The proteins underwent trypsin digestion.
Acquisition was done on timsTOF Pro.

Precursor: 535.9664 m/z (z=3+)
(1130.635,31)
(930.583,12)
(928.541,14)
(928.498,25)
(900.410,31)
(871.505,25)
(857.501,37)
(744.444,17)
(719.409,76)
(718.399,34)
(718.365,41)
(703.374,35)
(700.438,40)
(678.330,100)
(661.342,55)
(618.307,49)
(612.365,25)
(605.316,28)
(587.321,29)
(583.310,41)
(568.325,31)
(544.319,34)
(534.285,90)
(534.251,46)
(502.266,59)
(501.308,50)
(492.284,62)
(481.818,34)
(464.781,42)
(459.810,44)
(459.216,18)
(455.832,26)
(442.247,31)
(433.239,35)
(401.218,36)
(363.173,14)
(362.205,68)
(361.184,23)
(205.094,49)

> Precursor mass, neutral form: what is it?
Evaluating 3 × (m/z − 1.00728) gives 1604.877 Da.

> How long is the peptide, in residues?
The peptide has 17 residues.

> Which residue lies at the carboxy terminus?
Lysine (K)

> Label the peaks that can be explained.
y(4) (362.205), y(5) +A (433.239), y(6) +T (534.285), y(7) +A (605.316), y(8) +L (718.399), y(10) +PL (928.541), y(10)^2 (464.781), y(12) +TT (1130.635), b(4) (363.173), b(7) +LTT (678.330), y(7)-H2O (587.321)

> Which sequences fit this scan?
SAFGLTTPLLATASGAK
Confidence: firm, 99%

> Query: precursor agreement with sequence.
The deviation from the calculated m/z of 535.9664 is 0.0 ppm.

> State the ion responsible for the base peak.
The identity of the m/z 678.330 peak is b(7): the first 7 residues (SAFGLTT), charge 1+.

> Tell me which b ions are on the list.
b4 and b7.